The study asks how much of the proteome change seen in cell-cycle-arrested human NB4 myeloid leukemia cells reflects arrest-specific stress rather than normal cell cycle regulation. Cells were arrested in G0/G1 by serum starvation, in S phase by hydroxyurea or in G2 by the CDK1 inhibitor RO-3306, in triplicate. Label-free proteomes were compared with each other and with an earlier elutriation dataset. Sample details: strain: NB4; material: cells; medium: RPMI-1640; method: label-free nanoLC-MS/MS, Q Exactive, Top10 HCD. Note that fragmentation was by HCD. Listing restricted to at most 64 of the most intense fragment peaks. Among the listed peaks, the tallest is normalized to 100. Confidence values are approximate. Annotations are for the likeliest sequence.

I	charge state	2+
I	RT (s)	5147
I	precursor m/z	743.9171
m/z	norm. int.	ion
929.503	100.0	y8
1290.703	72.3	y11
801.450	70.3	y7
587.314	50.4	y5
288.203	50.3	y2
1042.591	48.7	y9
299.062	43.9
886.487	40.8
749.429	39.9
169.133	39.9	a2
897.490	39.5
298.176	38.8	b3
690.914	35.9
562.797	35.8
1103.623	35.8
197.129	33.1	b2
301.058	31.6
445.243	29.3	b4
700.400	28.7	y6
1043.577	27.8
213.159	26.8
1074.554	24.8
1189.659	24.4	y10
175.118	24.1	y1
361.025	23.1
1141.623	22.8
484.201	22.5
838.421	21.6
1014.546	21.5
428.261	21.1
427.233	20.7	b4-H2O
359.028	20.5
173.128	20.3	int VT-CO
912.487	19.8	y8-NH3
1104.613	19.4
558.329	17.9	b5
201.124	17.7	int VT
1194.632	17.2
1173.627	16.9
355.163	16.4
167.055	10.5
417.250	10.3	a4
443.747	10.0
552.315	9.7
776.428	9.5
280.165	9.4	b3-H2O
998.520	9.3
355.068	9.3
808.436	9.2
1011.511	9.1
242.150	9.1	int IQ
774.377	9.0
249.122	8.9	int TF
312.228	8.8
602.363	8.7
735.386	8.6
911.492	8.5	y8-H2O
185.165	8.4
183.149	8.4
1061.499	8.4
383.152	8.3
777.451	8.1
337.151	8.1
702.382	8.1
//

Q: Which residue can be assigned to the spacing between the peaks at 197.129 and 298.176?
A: The separation is 101.047, consistent with threonine (T) at residue mass 101.048.

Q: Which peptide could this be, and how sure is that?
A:
- PVTFIQTLPSDLR | very strong

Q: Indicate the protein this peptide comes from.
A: E3 ubiquitin-protein ligase HUWE1 (HUWE1, Q7Z6Z7), residues 3058 to 3070.

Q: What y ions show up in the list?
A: y1, y2, y5, y6, y7, y8, y9, y10 and y11.